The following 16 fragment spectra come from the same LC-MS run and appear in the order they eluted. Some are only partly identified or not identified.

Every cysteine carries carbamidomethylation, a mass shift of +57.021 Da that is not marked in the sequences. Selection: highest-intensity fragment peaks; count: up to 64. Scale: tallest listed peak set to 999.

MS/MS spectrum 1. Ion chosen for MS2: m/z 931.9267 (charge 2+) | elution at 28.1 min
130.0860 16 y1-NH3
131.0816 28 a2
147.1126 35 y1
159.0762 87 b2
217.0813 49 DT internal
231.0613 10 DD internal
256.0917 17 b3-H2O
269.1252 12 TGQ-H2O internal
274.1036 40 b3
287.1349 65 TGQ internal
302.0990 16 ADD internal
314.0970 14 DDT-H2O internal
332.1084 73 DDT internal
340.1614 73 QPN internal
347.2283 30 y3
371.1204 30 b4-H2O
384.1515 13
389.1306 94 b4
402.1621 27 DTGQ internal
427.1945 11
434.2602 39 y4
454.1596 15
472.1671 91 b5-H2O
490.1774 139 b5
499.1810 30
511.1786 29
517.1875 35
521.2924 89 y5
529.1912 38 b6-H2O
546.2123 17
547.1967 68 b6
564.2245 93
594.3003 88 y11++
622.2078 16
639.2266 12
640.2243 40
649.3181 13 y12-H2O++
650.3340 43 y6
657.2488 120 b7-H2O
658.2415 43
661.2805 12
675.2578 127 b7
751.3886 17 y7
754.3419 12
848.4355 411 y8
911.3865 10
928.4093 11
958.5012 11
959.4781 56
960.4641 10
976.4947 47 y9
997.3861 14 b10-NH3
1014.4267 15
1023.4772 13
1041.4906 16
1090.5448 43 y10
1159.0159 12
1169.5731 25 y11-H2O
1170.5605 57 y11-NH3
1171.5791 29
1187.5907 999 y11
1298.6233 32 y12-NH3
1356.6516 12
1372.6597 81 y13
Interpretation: SADDTGQPNQPTESSSIK isolated at M+1 [secure]
Chemical formula: C74H120N22O34; Precursor neutral mass: 1861.839 Da (M+1 peak); Order not fixed by the main ion series: S1-A2, S16-I17

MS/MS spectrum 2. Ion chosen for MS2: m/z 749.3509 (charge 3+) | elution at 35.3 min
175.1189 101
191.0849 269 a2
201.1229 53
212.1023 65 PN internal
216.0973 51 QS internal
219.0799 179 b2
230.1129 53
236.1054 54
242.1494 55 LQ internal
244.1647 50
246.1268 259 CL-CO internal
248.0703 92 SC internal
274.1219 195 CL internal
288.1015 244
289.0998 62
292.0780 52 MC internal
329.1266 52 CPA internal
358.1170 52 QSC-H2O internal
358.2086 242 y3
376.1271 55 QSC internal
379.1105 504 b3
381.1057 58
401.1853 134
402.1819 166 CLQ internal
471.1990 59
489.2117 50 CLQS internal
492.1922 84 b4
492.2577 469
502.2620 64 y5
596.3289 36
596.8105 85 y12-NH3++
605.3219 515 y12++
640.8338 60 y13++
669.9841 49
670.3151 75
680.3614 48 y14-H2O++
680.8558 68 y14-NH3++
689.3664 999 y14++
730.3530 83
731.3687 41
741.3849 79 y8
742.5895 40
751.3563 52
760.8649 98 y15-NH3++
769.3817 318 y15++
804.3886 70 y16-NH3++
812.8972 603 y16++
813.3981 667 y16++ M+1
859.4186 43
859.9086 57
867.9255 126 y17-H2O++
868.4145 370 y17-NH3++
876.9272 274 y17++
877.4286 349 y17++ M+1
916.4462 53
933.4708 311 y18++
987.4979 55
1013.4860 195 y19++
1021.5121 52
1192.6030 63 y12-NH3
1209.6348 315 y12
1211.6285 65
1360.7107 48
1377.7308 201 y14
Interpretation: SMCLQSCPAPSQRPAAGSPNK isolated at M+2 [secure]
Chemical formula: C90H150N30O31S3; Precursor neutral mass: 2245.031 Da (M+2 peak); Order not fixed by the main ion series: S1-M2, P10-R13, P14-A16, G17-S18, P19-K21

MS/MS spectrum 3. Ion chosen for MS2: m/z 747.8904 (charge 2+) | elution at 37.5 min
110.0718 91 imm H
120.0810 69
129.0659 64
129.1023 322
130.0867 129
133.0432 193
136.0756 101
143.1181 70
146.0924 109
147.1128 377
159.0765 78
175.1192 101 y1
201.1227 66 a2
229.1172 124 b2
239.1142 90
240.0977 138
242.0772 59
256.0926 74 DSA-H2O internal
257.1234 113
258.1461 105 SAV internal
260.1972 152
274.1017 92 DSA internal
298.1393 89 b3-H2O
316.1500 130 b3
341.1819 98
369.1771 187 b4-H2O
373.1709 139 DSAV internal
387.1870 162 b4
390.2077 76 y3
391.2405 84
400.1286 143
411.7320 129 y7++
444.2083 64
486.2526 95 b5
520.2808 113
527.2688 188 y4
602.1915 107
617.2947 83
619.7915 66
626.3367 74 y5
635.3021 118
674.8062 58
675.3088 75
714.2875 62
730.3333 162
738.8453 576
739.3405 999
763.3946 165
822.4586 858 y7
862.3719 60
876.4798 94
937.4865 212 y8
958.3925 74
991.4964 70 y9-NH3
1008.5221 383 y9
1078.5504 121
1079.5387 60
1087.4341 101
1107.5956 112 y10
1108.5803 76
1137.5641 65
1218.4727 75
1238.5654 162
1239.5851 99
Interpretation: LDSAVADPVVHNTR isolated at M+1 [secure]
Chemical formula: C63H104N20O22; Precursor neutral mass: 1493.766 Da (M+1 peak); Order not fixed by the main ion series: L1-D2, P8-V9, N12-T13

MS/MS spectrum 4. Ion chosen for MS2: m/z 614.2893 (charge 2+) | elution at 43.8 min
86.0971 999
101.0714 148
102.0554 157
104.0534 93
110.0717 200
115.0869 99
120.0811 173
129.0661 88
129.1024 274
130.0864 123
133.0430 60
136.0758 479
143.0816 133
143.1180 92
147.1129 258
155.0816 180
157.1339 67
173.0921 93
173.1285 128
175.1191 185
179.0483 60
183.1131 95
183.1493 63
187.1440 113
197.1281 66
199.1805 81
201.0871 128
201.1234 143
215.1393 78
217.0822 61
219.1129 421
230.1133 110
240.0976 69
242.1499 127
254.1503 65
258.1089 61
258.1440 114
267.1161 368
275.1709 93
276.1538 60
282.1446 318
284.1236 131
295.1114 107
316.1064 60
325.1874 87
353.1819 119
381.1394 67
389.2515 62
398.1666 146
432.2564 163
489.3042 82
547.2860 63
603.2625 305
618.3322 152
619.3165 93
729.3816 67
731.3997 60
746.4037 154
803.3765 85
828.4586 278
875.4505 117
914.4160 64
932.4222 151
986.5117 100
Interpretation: no reliable match
Precursor neutral mass: 1226.564 Da

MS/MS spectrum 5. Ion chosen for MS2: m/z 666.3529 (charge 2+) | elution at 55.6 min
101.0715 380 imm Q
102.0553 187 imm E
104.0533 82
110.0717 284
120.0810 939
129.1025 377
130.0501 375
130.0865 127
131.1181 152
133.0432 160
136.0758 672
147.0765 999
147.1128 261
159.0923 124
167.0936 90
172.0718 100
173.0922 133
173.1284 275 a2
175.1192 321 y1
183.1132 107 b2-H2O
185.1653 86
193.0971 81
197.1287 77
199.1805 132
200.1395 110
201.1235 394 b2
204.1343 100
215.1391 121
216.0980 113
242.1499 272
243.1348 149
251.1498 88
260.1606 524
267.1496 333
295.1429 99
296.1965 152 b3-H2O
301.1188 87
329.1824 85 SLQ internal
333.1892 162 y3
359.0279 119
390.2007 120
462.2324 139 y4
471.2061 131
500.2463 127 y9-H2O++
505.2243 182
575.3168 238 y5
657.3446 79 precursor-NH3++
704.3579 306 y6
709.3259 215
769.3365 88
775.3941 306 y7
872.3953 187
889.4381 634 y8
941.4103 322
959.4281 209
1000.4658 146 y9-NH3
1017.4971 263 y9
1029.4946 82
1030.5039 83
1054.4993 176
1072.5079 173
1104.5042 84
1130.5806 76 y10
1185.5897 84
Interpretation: LSLQNAELESAR isolated at M+1 [secure]
Chemical formula: C55H95N17O21; Precursor neutral mass: 1330.691 Da (M+1 peak); Order not fixed by the main ion series: L1-S2, S10-A11

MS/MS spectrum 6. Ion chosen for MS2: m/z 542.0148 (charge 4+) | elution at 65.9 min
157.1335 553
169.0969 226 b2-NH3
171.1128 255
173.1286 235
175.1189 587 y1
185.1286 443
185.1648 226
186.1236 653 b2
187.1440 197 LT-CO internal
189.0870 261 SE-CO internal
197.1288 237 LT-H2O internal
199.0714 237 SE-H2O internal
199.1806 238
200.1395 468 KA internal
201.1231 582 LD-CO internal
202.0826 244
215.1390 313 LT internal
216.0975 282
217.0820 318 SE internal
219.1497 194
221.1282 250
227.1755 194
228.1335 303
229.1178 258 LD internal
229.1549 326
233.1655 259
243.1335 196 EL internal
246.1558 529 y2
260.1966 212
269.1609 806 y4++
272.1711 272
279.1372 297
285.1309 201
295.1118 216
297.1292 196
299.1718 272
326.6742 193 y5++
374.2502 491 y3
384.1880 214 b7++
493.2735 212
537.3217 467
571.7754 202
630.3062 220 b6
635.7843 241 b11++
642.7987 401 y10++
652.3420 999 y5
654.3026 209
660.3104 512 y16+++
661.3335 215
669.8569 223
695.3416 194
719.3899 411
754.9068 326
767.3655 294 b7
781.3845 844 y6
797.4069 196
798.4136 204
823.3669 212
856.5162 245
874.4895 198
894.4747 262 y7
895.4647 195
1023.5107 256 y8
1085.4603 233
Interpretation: GKSELDHLTCELEDYKAR isolated at M+1 [secure]
Chemical formula: C91H146N26O33S; Precursor neutral mass: 2164.030 Da (M+1 peak); Order not fixed by the main ion series: G1-K2, S3-D6, T9-C10

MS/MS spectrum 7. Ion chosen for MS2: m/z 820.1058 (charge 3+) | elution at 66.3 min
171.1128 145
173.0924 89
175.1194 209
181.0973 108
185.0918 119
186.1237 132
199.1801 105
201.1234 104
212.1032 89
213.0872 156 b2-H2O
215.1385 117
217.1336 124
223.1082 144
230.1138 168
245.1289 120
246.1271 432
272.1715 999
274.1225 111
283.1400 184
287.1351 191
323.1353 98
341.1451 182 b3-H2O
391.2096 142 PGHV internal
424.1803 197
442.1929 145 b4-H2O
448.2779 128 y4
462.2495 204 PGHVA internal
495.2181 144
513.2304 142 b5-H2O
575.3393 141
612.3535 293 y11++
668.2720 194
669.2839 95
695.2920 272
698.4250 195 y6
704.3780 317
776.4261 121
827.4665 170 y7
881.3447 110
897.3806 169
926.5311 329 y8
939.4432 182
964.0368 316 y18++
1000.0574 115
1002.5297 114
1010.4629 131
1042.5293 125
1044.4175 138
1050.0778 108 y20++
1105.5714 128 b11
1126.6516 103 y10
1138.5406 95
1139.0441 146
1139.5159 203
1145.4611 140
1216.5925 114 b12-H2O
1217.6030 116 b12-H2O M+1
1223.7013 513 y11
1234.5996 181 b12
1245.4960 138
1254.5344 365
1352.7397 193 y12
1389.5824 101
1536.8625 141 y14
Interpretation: ETQTAPGHVAIEPTVVEHISTLK isolated at M+1 [probable]
Chemical formula: C108H177N29O36; Precursor neutral mass: 2457.296 Da (M+1 peak); Order not fixed by the main ion series: E1-Q3, T4-A5, P6-V9, A10-I11, T14-V15, H18-I19, S20-K23

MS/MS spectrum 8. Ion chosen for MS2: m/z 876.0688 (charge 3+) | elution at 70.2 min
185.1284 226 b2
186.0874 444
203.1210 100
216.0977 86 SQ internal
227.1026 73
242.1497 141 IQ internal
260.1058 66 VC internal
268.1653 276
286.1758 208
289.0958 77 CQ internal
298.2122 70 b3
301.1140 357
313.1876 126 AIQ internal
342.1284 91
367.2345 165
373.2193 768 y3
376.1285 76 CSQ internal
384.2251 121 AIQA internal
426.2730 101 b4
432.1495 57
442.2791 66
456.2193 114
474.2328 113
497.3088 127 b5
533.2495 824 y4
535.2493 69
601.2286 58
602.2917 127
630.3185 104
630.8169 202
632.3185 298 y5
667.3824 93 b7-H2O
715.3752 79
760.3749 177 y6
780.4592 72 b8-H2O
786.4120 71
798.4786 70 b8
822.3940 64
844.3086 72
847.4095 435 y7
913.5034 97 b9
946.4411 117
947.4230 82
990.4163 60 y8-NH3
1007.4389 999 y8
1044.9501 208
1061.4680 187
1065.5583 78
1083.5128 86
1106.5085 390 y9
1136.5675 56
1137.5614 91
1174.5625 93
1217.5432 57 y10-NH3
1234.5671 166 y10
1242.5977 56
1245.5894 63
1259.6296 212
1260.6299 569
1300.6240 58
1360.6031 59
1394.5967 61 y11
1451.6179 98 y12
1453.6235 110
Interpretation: LAIQASTLDCTGCQVCSQVCPTR isolated at M+1 [secure]
Chemical formula: C104H177N33O38S4; Precursor neutral mass: 2625.185 Da (M+1 peak); Order not fixed by the main ion series: L1-A2, S6-L8, C10-T11, P21-R23

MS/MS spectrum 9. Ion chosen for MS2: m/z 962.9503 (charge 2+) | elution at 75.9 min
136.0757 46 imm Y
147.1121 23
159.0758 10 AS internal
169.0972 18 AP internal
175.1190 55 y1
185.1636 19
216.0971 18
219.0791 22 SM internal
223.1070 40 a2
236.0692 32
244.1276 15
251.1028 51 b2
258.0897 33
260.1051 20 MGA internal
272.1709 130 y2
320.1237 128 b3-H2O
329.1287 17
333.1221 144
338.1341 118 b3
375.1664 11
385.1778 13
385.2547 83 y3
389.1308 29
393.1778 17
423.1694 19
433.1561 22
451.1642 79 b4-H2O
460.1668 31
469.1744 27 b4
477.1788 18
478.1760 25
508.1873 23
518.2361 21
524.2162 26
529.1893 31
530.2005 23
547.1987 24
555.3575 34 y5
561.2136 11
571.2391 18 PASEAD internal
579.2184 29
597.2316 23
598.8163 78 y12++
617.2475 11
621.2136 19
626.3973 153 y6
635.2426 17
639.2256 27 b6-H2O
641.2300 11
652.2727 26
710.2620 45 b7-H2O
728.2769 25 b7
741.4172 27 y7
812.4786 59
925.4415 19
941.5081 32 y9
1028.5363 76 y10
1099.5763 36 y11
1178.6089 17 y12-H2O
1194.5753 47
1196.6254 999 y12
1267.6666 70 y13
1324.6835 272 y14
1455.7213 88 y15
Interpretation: SYSMMGAPASEADAGIIPR isolated at M+1 [secure]
Chemical formula: C81H130N22O28S2; Precursor neutral mass: 1923.886 Da (M+1 peak); Order not fixed by the main ion series: S1-Y2, E11-A12, G15-I16

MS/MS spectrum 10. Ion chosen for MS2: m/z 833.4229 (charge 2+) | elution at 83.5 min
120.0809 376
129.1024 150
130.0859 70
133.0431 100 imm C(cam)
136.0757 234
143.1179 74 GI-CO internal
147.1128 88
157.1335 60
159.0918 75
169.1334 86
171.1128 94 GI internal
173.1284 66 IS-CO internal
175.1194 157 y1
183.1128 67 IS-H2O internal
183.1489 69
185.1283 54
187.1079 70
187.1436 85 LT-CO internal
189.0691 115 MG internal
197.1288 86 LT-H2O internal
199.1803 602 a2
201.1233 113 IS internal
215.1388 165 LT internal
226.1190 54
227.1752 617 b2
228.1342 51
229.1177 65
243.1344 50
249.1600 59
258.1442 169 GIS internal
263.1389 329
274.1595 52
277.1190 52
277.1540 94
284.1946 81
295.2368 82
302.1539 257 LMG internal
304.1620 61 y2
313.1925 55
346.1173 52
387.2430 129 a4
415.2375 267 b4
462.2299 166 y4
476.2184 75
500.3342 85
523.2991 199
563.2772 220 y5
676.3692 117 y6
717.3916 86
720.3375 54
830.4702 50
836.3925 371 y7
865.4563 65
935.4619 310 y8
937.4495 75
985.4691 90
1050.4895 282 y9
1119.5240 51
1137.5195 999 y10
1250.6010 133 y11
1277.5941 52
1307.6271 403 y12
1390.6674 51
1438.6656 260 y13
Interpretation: LLMGISDVCLTGTER isolated at M+1 [secure]
Chemical formula: C69H121N19O24S2; Precursor neutral mass: 1664.831 Da (M+1 peak); Order not fixed by the main ion series: G12-T13

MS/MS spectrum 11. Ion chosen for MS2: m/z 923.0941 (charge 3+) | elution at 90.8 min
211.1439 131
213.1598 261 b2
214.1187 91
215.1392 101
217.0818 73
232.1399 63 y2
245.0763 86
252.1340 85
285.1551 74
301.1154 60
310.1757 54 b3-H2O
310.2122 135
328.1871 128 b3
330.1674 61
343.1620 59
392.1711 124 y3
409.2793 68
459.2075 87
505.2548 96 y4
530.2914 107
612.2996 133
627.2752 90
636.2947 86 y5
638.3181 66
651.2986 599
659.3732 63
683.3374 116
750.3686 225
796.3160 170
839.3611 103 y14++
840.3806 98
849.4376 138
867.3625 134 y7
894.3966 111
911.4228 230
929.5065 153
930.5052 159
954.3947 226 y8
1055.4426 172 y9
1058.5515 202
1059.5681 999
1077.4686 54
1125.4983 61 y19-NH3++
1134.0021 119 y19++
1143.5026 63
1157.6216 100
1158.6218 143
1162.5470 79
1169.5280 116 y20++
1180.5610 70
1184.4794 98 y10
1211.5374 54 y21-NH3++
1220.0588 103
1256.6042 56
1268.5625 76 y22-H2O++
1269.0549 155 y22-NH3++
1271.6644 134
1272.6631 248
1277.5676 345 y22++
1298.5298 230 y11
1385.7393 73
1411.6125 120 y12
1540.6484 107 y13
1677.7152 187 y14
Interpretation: LVDTANNTFIHEINETSACMICGR isolated at M+1 [secure]
Chemical formula: C114H184N34O40S3; Precursor neutral mass: 2766.260 Da (M+1 peak); Order not fixed by the main ion series: L1-V2, N6-I10, A18-C19, G23-R24

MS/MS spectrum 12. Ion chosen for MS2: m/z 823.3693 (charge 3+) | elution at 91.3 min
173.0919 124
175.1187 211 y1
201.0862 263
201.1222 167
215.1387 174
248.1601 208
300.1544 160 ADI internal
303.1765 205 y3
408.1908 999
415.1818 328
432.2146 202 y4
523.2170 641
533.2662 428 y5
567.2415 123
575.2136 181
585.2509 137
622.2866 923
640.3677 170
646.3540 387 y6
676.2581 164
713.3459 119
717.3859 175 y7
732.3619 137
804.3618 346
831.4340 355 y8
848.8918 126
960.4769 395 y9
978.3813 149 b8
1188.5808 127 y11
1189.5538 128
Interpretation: IVCGCECVTEADIENAITEGAR isolated at M+1 [probable]
Chemical formula: C98H163N29O39S3; Precursor neutral mass: 2467.086 Da (M+1 peak); Order not fixed by the main ion series: I1-V8, T9-A11, D12-I13, G20-A21

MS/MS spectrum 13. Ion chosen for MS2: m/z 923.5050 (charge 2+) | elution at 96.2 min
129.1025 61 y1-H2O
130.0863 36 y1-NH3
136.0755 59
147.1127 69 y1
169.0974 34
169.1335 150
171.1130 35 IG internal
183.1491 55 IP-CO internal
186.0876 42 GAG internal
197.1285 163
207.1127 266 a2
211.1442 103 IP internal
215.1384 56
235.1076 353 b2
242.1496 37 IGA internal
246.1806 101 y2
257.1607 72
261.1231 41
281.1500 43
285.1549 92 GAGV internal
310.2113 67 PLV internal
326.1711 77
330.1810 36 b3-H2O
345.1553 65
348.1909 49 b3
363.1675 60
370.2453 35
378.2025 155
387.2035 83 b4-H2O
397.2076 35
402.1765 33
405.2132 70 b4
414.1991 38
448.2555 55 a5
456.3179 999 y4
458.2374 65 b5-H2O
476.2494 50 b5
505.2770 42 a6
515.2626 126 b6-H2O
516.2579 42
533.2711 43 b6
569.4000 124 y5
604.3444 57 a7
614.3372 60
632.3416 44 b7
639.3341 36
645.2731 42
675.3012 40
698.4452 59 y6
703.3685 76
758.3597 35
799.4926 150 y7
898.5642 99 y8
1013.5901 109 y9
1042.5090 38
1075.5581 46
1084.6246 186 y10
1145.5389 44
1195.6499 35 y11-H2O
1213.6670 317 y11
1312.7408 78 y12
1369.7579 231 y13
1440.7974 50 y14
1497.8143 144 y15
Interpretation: SFIGAGVEADVTEIPLVK isolated at M+1 [secure]
Chemical formula: C84H137N19O27; Precursor neutral mass: 1844.995 Da (M+1 peak); Order not fixed by the main ion series: S1-F2, P15-L16

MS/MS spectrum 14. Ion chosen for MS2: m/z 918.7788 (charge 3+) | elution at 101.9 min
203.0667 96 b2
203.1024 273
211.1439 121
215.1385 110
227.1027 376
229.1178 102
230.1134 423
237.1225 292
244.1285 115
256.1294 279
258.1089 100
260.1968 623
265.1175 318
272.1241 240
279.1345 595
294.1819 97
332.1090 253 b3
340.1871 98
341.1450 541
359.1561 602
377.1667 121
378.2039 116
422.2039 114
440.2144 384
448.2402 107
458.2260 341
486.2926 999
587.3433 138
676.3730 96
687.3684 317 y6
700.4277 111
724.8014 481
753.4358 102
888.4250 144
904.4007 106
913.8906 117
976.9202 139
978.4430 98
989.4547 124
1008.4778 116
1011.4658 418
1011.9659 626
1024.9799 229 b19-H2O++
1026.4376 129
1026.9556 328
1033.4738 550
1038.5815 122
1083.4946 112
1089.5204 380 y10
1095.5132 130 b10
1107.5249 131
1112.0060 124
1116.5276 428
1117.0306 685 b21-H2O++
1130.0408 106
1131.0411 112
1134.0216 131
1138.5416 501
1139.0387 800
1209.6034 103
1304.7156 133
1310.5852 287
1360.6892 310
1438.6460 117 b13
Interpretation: SDEVASLQHQLDDLLSNNSPSLNEK isolated at M+1 [favoured]
Precursor neutral mass: 2753.315 Da (M+1 peak)

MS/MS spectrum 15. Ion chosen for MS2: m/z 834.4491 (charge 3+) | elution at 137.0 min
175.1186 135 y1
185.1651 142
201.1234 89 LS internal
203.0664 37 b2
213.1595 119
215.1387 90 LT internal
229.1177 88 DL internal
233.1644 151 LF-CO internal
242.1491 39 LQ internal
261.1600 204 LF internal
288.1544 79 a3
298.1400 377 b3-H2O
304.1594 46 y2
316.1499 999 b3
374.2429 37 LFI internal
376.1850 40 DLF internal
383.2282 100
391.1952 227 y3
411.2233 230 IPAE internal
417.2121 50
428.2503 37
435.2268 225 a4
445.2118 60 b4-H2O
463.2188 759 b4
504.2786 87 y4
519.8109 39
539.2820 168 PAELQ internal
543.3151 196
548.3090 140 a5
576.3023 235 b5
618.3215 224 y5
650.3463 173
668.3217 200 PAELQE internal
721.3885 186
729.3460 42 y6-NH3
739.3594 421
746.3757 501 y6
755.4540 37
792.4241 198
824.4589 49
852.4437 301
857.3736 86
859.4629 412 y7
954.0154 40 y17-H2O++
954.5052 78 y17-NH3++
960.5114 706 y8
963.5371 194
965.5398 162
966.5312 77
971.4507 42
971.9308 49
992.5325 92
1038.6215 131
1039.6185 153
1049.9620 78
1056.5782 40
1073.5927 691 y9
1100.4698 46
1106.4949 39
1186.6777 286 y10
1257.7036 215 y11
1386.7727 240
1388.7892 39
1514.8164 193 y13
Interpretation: SDLFIPAELQEAILTLQNLSER isolated at M+1 [secure]
Chemical formula: C111H182N28O37; Precursor neutral mass: 2500.325 Da (M+1 peak); Order not fixed by the main ion series: S1-D2, P6-L9, Q10-E11

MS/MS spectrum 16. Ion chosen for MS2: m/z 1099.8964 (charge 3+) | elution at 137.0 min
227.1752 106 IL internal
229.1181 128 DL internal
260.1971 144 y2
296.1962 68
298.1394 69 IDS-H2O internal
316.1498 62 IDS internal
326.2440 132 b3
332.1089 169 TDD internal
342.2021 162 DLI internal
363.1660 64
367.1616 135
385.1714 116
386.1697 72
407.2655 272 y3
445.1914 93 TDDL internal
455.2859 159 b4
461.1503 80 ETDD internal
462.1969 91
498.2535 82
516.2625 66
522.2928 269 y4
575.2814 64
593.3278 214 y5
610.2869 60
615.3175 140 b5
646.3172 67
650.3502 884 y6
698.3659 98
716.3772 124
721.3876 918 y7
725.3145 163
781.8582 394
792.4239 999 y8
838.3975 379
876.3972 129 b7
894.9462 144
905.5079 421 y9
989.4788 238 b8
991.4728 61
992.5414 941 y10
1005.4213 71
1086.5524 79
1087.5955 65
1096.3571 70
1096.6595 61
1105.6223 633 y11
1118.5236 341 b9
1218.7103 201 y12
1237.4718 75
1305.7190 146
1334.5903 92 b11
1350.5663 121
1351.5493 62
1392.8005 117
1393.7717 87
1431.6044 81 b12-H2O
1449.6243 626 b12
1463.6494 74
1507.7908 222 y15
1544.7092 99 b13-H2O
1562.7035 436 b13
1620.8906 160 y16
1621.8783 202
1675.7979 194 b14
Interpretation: VILECTCLETDDLIIDSSLLSLAAGADFIK isolated at M+2 [secure]
Chemical formula: C144H239N33O50S2; Precursor neutral mass: 3296.667 Da (M+2 peak); Order not fixed by the main ion series: V1-L3, T6-C7, T10-D11, D16-S18, I29-K30

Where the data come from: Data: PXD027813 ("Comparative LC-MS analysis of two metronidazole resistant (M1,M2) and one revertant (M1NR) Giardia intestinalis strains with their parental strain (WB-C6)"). Sample organism: Giardia lamblia ATCC 50803. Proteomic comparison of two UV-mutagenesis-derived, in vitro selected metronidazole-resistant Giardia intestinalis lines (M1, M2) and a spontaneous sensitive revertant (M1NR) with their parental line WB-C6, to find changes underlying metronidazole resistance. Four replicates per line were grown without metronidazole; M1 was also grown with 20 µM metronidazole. Recorded for this sample: material: trophozoite cells; medium: TYI-S-33; strain: WB-C6; genotype: parental, metronidazole sensitive. Digestion was done with trypsin. Mass spectrometer: Q Exactive Plus. Fragmentation method: HCD.